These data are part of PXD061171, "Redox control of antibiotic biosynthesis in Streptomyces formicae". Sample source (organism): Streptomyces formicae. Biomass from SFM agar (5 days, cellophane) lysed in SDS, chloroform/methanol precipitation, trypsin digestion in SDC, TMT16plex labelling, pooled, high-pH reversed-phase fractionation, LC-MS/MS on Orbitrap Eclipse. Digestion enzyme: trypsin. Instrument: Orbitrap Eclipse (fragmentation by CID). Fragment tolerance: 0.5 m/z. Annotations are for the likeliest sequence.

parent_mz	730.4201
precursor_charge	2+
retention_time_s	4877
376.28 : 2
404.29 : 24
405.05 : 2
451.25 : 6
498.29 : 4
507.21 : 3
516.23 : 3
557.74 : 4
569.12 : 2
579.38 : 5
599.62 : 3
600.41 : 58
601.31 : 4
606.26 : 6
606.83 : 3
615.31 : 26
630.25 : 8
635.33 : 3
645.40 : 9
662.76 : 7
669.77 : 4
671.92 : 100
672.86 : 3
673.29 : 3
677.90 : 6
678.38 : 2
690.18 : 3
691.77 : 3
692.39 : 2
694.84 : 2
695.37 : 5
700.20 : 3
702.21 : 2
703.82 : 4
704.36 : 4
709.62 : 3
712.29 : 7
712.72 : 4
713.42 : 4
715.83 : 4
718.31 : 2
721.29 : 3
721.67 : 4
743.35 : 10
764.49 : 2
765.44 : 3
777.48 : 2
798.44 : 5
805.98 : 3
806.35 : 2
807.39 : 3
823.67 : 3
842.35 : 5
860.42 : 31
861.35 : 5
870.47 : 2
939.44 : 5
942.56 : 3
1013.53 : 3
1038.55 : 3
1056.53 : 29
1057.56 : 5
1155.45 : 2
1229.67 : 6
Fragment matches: y9 860.42; y11 1056.53; b1 404.29; b3 600.41; b5 798.44; b7 942.56; b8 1013.53; b10 1229.67; y9-H2O 842.35; y11-H2O 1038.55; a1 376.28; b3 iso1 601.31; y9 iso1 861.35; y11 iso1 1057.56
Proposed peptides:
* (tmtpro)-VPVPTGSATDLV (confidence 0.99)
Molecular formula: C59[13C]7H111N13[15N]2O21
Cleavages seen: 6 of 11